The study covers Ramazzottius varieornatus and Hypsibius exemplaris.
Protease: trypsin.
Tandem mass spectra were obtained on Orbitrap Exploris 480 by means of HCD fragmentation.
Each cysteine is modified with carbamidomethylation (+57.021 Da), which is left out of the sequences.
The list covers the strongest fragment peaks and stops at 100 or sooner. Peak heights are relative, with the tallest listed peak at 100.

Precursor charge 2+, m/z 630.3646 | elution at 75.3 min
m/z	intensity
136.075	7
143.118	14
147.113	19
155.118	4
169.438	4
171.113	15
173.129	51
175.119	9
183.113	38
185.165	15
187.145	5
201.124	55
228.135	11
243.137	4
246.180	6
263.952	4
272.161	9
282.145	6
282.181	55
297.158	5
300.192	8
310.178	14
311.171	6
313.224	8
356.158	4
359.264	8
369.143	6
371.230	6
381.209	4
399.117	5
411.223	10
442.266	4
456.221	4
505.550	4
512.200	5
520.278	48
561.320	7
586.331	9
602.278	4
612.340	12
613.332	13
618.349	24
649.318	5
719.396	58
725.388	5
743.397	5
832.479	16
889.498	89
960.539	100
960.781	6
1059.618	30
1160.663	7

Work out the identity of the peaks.
147.113 y1 +K | 246.180 y2 +V | 359.264 y3 +L | 561.320 y5 +SD | 618.349 y6 +G | 719.396 y7 +T | 832.479 y8 +L | 889.498 y9 +G | 960.539 y10 +A | 1059.618 y11 +V | 1160.663 y12 +T | 201.124 b2 +VT | 300.192 b3 +V | 371.230 b4 +A | 183.113 b2-18 | 282.181 b3-18 | 173.129 a2 | 143.118 internal VA-28 | 171.113 internal VA | 228.135 internal VAG | 272.161 internal TVA

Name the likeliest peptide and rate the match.
#1 VTVAGLTGSDLVK 0.99

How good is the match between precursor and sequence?
Against the calculated m/z of 630.3639, the error is +1.1 ppm.

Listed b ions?
b2, b3 and b4.